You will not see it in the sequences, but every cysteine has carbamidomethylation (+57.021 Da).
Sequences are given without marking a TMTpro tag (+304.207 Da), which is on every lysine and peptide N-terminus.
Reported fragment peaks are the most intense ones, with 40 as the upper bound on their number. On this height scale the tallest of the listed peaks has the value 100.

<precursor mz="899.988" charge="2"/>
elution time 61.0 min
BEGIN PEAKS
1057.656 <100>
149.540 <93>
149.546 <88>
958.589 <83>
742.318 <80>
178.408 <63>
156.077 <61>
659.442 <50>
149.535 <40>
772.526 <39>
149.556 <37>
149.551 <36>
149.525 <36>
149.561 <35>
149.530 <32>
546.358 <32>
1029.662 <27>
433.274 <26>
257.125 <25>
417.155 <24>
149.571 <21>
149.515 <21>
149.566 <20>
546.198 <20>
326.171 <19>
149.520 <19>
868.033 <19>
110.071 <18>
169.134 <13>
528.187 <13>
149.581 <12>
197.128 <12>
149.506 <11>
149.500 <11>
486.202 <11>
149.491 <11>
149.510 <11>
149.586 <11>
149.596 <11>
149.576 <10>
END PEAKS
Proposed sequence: QLLLEGVPVECTH
P(correct): 0.99
Alternatives: none close
Modified residues: only the fixed ones | Theoretical neutral mass: 1797.9620 Da | Share of listed intensity explained: 50% | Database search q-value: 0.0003 | Source protein: Ribonucleases P/MRP protein subunit POP1 (POP1, Q99575) | Residues: 538-550 | Protein's organism: Homo sapiens | Measured neutral mass: 1797.961 Da | Termini: one end was not made by the enzyme | Residues the ladder does not order: E5-G6, P8-V9
Interpreted peaks:
BEGIN PEAKS
1057.656 <100> b7
149.540 <93> ?
149.546 <88> ?
958.589 <83> b6
742.318 <80> y6
178.408 <63> ?
156.077 <61> y1
659.442 <50> b3
149.535 <40> ?
772.526 <39> b4
149.556 <37> ?
149.551 <36> ?
149.525 <36> ?
149.561 <35> ?
149.530 <32> ?
546.358 <32> b2
1029.662 <27> a7
433.274 <26> b1
257.125 <25> y2
417.155 <24> y3
149.571 <21> ?
149.515 <21> ?
149.566 <20> ?
546.198 <20> y4
326.171 <19> PVE internal
149.520 <19> ?
868.033 <19> ?
110.071 <18> H immonium
169.134 <13> VP-CO internal
528.187 <13> y4-H2O
149.581 <12> ?
197.128 <12> VP internal
149.506 <11> ?
149.500 <11> ?
486.202 <11> PVEC internal
149.491 <11> ?
149.510 <11> ?
149.586 <11> ?
149.596 <11> ?
149.576 <10> ?
END PEAKS

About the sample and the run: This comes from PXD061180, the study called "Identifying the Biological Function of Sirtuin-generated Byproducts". Derived from Homo sapiens. Sample details: strain: HCT116; material: cell lysate; extract: soluble fraction after 48-58 °C heat gradient; multiplexed treatments: water control, O-acetyl-ADP-ribose, ADP-ribose, nicotinamide, NAD, AMP (1 mM each). The digestion used trypsin. These are HCD spectra acquired on Orbitrap Fusion Lumos.